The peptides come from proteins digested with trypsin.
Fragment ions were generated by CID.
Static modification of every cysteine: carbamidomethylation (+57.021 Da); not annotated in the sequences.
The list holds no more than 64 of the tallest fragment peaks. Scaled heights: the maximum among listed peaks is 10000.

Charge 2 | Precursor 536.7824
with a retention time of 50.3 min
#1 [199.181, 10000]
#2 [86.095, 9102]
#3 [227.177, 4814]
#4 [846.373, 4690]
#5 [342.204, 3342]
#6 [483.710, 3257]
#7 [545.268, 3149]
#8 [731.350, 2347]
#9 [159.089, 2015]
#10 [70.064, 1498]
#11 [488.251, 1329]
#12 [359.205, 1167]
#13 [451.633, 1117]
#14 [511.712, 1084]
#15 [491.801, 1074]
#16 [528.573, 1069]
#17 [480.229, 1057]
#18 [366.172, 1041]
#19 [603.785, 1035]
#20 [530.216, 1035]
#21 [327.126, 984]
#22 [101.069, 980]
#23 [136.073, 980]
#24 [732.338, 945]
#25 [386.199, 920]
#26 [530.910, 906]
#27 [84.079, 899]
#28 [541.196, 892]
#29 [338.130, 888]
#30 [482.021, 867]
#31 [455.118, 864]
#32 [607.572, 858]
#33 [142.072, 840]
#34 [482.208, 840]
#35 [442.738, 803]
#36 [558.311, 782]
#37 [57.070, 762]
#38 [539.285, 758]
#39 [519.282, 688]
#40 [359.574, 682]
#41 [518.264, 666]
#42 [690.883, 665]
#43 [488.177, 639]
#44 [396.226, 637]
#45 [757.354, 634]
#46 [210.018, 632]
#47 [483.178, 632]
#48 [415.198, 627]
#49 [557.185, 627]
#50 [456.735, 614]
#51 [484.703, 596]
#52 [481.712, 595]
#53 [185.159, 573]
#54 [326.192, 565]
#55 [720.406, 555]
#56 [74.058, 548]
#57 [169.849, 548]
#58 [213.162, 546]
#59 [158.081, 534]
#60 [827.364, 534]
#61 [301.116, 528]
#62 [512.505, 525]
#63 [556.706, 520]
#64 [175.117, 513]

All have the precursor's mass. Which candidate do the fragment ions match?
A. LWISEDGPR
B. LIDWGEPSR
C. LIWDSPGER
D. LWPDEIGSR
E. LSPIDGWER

Choice B, LIDWGEPSR.

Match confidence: very likely, 90%
Interpreted peaks:
175.117  y1
359.205  y3
488.251  y4
545.268  y5
731.350  y6
366.172  y6++
846.373  y7
480.229  y8++
227.177  b2
342.204  b3
199.181  a2
415.198  int. IDW
488.177  int. DWGE
70.064  immonium P
86.095  immonium L/I
159.089  immonium W